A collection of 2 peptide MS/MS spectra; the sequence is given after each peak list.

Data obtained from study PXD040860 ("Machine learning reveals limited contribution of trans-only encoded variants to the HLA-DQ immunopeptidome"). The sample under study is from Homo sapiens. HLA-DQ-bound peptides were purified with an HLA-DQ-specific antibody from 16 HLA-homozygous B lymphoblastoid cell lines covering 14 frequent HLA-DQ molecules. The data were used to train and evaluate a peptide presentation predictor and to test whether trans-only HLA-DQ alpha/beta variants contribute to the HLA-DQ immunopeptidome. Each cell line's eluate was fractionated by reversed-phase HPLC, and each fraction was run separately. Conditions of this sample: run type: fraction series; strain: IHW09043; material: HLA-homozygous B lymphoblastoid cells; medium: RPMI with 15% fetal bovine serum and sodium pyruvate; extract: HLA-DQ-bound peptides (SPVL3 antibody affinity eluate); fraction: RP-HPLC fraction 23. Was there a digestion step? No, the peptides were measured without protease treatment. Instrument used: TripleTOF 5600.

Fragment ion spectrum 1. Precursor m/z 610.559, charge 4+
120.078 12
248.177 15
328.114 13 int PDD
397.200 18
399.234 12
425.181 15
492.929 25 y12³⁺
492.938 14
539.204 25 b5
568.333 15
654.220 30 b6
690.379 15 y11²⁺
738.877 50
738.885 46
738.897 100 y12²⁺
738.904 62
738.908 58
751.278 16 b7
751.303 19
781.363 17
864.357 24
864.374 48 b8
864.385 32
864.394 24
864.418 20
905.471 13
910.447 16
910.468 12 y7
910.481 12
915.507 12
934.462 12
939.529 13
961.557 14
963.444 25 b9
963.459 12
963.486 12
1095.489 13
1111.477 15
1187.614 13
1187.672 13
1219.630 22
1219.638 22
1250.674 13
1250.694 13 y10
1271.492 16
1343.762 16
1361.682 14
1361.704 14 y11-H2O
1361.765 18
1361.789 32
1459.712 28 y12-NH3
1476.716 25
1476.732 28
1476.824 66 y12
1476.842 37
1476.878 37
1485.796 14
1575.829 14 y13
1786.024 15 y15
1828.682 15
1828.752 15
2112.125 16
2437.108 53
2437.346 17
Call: DPNPDDPLVPEIARIYKTDRD [fairly confident]
Matched intensity: 31%; Organism: Homo sapiens; Measured neutral mass: 2438.207 Da

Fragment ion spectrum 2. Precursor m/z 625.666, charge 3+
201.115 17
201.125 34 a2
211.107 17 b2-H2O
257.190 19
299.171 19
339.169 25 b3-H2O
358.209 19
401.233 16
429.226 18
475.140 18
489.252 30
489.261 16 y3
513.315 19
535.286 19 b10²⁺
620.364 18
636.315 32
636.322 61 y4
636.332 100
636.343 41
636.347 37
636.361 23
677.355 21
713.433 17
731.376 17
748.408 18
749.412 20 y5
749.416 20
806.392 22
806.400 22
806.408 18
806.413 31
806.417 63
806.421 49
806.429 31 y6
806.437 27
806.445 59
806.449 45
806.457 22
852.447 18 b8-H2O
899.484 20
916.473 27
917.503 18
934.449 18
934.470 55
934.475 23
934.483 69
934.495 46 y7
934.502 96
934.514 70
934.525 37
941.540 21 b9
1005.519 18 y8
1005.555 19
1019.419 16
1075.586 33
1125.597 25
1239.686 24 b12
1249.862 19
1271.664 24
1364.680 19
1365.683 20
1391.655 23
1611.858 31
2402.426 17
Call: EVQKAVNTAQGLFQRW [fairly confident]
Matched intensity: 18%; Organism: Homo sapiens; Measured neutral mass: 1873.976 Da